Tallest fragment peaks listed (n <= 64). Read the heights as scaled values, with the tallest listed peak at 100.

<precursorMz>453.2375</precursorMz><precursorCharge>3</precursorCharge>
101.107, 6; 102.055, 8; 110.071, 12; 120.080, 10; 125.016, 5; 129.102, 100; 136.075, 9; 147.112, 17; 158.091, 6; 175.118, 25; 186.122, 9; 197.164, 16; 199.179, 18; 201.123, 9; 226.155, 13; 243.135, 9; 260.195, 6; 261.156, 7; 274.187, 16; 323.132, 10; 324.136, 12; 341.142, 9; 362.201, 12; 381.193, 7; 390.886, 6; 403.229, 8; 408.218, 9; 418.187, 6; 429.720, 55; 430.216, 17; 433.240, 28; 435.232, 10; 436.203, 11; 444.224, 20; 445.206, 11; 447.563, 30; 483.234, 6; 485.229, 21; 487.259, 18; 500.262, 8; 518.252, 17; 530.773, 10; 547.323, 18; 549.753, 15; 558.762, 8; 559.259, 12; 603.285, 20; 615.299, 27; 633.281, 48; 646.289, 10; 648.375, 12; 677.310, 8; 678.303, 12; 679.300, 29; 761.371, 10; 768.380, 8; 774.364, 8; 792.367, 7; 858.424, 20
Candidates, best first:
  KIEEPKDDEVR	confident, 99%
Monoisotopic mass: 1356.6885 Da; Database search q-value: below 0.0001; Observed mass: 1356.691 Da; Residues whose order the peaks leave open: none
Labelled peaks: 101.107 a1 | 102.055 imm. E | 158.091 y1-NH3 | 175.118 y1 | 274.187 y2 | 381.193 y6^2 | 403.229 y3 | 429.720 y7^2 | 447.563 precursor-NH3^3 | 485.229 y8-H2O^2 | 500.262 b4 | 518.252 y4 | 549.753 y9-H2O^2 | 558.762 y9^2 | 615.299 y10^2 | 633.281 y5 | 761.371 y6 | 858.424 y7

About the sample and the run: Organisms in this study: Cellulophaga lytica and Pseudosulfitobacter pseudonitzschiae. The protease used was trypsin. The spectra come from Orbitrap Exploris 480, and fragmentation was by HCD.